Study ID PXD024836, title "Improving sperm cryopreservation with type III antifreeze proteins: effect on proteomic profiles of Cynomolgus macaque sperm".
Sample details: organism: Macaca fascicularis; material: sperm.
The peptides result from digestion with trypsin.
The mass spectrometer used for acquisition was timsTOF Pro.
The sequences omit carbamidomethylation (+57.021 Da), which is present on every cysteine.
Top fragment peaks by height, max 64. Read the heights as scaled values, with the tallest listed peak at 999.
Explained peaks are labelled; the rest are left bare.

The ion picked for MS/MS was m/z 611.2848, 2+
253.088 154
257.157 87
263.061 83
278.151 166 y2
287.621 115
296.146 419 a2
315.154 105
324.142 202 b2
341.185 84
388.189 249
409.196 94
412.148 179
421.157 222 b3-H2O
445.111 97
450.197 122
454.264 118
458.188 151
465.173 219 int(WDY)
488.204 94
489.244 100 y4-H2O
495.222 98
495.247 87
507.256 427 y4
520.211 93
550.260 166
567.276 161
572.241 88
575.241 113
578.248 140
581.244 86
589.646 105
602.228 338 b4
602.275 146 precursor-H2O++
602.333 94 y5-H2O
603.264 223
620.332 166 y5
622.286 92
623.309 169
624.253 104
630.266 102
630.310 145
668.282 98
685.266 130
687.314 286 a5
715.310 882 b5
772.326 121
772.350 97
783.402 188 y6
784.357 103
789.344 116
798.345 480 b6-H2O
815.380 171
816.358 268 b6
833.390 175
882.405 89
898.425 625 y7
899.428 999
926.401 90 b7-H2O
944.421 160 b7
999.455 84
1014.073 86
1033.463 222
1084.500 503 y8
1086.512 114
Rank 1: HWDYLTQMK
Confidence: confident
Competing matches: none found
PTMs: none
Elemental formula: C56H80N14O15S
Theoretical neutral mass: 1220.5648 Da
Matched intensity: 49%
Precursor neutral mass: 1220.555 Da